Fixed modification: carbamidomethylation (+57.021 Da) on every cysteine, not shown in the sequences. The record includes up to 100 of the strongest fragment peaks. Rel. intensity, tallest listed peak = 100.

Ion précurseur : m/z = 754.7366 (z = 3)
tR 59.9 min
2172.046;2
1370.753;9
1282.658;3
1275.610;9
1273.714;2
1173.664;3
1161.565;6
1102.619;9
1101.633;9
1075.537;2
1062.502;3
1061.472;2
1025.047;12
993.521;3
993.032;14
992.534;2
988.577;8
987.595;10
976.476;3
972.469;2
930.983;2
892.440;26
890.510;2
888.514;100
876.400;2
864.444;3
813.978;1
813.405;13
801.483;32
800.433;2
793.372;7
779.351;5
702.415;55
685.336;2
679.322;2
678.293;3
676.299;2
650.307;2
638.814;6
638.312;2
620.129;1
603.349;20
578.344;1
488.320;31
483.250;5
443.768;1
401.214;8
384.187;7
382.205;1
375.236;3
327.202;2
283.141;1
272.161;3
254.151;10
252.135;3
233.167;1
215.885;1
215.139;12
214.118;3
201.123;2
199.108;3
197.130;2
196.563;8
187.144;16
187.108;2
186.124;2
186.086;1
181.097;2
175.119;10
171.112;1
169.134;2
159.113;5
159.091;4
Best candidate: LTGMSM[+15.9949]RVPTANVSVVDLTVR
How sure: weak, 55%
Alternatives: LTGM[+15.9949]SMRVPTANVSVVDLTVR [weak, 40%]
Precursor neutral mass: 2261.188 Da
What each peak is under the best match: 175.119 (y1) | 375.236 (y3) | 488.320 (y4) | 603.349 (y5) | 702.415 (y6) | 801.483 (y7) | 888.514 (y8) | 987.595 (y9) | 1101.633 (y10) | 1273.714 (y12) | 1370.753 (y13) | 215.139 (b2) | 272.161 (b3) | 793.372 (b7) | 892.440 (b8) | 1161.565 (b11) | 1275.610 (b12) | 638.312 (b12²⁺) | 197.130 (b2-H2O) | 254.151 (b3-H2O) | 972.469 (b9-NH3) | 187.144 (a2) | 864.444 (a8) | 159.113 (int. VS-CO) | 171.112 (int. PT-CO) | 181.097 (int. PT-H2O) | 186.086 (int. AN) | 186.124 (int. NV-CO) | 187.108 (int. VS) | 199.108 (int. PT) | 201.123 (int. TV) | 214.118 (int. NV) | 384.187 (int. PTAN)

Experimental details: The sample was obtained from Sordaria macrospora. Sample details: strain: R19027 (wild type); genotype: wild type; genome: PRJNA391581; material: mycelium; time: 7 days; medium: BMM liquid medium; method: trypsin digestion, pH 8. Proteins were proteolysed with trypsin.